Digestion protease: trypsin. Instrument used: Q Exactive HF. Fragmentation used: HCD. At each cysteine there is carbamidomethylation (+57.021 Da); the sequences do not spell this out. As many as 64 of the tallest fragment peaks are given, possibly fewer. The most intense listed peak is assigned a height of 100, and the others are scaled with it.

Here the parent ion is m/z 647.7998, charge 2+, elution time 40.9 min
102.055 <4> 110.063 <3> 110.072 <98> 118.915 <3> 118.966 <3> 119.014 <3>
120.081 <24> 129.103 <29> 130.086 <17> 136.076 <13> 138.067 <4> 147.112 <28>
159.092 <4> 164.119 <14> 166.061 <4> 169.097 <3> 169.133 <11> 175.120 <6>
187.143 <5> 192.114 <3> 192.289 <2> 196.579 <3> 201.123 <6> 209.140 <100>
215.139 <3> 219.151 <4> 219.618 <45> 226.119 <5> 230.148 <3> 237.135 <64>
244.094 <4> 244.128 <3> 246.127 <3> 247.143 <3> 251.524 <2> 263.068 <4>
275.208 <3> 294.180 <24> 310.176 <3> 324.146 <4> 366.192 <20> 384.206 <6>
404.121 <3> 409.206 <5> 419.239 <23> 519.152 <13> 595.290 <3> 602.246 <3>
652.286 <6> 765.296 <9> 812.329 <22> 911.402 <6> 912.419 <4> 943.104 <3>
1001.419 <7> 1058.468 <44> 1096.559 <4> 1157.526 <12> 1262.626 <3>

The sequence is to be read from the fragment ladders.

A precursor at m/z 647.7998 with charge 2+ means a neutral mass of 1293.585 Da.

We read the y series from the C-terminus, starting from water plus a proton (19.018):
y1 147.112: +128.094 = K
y2 294.180: +147.068 = F
y3 409.206: +115.026 = D
y 652.286: +243.080 = perhaps D + Q, or E + N (order unknown)
y 812.329: +160.043 = C(+57.02)
y 911.402: +99.073 = V
y 1058.468: +147.066 = F
y 1157.526: +99.058 = V
MH+ minus the last y ion: 137.07 = H

b ions read from the N-terminal end; the starting point is a proton (1.007):
b2 237.135: +236.128 = perhaps H + V (order unknown)
b3 384.206: +147.071 = F
b 1001.419: +617.213 = a gap (residues unknown)
The gap from the last b ion to the whole peptide (MH+, less water) is 275.16, which corresponds to perhaps F + K (order unknown)

Result: HVFVC{243.080}DFK, incomplete where a mass is shown.

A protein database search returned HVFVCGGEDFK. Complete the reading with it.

243.080: GGE, 243.086 by calculation
Calculated mass 1293.581 Da; observed 1293.585 Da.

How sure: almost certain
Matched peaks: 102.055 imm. E, 110.072 imm. H, 120.081 imm. F, 129.103 y1-H2O, 130.086 y1-NH3, 147.112 y1, 209.140 a2, 219.151 int(VF-CO), 237.135 b2, 244.094 int(GGE), 247.143 int(VF), 294.180 y2, 366.192 b3-H2O, 384.206 b3, 404.121 int(CGGE), 409.206 y3, 652.286 y6, 812.329 y7, 911.402 y8, 1001.419 b9, 1058.468 y9, 1157.526 y10